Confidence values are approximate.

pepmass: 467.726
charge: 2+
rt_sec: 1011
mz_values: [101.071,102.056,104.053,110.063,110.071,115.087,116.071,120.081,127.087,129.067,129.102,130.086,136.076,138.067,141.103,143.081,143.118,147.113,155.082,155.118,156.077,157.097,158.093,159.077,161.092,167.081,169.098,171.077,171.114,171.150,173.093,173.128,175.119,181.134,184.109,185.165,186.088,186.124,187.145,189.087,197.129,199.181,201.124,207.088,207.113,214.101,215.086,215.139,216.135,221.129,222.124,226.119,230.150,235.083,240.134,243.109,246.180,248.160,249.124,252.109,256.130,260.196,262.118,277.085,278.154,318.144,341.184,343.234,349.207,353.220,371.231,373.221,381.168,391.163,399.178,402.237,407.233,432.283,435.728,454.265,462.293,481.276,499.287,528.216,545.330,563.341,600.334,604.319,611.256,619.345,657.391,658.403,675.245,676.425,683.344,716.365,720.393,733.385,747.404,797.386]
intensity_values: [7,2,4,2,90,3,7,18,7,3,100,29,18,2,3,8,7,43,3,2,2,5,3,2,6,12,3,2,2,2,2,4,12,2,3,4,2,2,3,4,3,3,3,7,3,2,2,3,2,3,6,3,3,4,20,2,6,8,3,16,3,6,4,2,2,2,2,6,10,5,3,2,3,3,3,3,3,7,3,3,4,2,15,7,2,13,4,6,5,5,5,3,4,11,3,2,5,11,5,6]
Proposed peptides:
1) HNYEMLK (0.80)
2) another sequence or form (0.20)
Explained peaks:
102.056 imm. E
104.053 imm. M
110.071 imm. H
129.102 y1-H2O
130.086 y1-NH3
136.076 imm. Y
147.113 y1
235.083 b2-NH3
252.109 b2
260.196 y2
683.344 y5
797.386 y6

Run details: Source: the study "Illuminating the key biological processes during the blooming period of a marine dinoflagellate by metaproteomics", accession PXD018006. The biological material was derived from Prorocentrum donghaiense. The sample: material: cells (field phytoplankton); setting: coastal sea, dinoflagellate bloom area; extract: tryptic peptides, high-pH reversed-phase fraction. The digest was prepared with trypsin. Precursors were fragmented using HCD; instrument: Q Exactive HF.